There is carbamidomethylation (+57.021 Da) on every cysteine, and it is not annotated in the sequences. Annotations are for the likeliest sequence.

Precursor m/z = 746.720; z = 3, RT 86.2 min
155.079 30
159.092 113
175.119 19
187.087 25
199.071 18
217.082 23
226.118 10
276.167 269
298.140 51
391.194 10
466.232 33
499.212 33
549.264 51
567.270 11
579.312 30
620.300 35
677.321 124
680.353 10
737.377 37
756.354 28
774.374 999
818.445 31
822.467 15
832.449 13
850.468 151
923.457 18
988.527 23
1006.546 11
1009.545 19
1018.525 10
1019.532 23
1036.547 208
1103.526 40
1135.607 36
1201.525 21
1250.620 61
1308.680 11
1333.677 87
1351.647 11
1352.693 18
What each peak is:
159.09 → immonium W
175.12 → y1
199.07 → int. DT-H2O
217.08 → int. DT
226.12 → int. PGA
276.17 → y2
391.19 → y3
466.23 → int. PDGPV
499.21 → int. PGAGTD
549.26 → y5
579.31 → b6
620.30 → y6
677.32 → y7
680.35 → b7
737.38 → b8
756.35 → y8-H2O
774.37 → y8
822.47 → a9
832.45 → b9-H2O
850.47 → b9
1018.53 → b10-H2O
1036.55 → b10
1103.53 → y11
1135.61 → b11
1333.68 → b13-H2O
Leading candidate: LPDGPVTGLWVDTLPGAGTDTR
Est. probability: 0.99
Mods: none
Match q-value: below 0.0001
Protein match: Pep3/Vps18/deep orange domain-containing protein (SMACR_05357, A0A8S8ZDY3)
Location: 179-200
Species: Sordaria macrospora
Measured neutral mass: 2237.138 Da
Order taken from the database: L1-V6, D12-L14, G18-T19

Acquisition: Taxon: Sordaria macrospora. Recorded for this sample: strain: R19027 (wild type); genotype: wild type; genome: PRJNA391581; material: mycelium; time: 7 days; medium: BMM liquid medium; method: trypsin digestion, pH 8. Proteins were subjected to digestion with trypsin.